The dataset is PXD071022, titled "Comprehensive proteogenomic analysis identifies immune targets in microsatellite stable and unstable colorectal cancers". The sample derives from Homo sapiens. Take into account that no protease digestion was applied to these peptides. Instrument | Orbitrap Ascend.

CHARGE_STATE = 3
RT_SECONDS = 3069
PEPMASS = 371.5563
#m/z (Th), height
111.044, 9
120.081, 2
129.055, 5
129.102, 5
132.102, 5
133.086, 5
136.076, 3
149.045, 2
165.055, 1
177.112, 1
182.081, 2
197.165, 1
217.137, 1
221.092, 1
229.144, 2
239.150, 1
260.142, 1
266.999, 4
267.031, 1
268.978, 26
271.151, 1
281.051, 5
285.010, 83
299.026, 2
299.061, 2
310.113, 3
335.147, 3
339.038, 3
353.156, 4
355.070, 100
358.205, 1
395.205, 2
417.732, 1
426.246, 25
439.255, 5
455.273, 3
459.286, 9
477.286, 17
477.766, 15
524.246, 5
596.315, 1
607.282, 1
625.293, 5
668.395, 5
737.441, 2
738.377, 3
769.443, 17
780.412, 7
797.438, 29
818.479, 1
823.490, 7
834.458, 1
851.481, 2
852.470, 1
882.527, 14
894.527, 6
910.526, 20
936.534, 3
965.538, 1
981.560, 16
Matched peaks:
132.10,y1
271.15,b2
668.40,b5
797.44,b6
910.53,b7
981.56,b8
780.41,b6-NH3
769.44,a6
882.53,a7
Peptide candidates:
* NRIQREIAL - 98%
Formula: C47H85N17O14; Precursor mass error: +0.8 ppm; Share of listed intensity explained: 22%; Bond coverage: 5 of 8; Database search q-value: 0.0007; From protein: Charged multivesicular body protein 4c (CHMP4C, Q96CF2); Stretches of unproven order: N1-R2, I3-R5
Likely interfering peptide: MKILTERGY (3+, m/z 370.87): y1 182.08, b2 260.14, y3 395.21, y4 524.25, y5 625.29, y6 738.38